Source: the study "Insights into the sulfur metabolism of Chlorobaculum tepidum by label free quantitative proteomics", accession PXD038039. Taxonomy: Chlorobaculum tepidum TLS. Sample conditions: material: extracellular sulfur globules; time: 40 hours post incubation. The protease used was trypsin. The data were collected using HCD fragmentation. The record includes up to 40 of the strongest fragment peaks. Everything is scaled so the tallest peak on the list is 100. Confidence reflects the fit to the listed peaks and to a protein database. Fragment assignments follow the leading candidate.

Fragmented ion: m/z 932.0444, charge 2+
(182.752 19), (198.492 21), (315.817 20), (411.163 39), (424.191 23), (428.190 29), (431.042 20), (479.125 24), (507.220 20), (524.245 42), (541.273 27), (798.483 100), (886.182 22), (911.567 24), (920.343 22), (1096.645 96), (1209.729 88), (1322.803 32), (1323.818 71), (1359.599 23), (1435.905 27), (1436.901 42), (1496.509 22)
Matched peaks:
  411.163 b5-NH3
  428.190 b5
  524.245 b6-NH3
  541.273 b6
  798.483 y8
  911.567 y9
  1096.645 y11
  1209.729 y12
  1322.803 y13
  1435.905 y14
  1436.901 y14 isotope
ID: NGANALLINALPVGLSAVR
Assignment confidence: high, 90%
Modified residues: none; Elemental formula: C82H143N25O24; Mass error: +0.3 ppm; Share of listed intensity explained: 64%; Protein: Ribulose bisphosphate carboxylase-like protein (CT1772, Q8KBL4); Residues: 256-274; Stretches of unproven order: N1-A5, N9-A10, P12-R19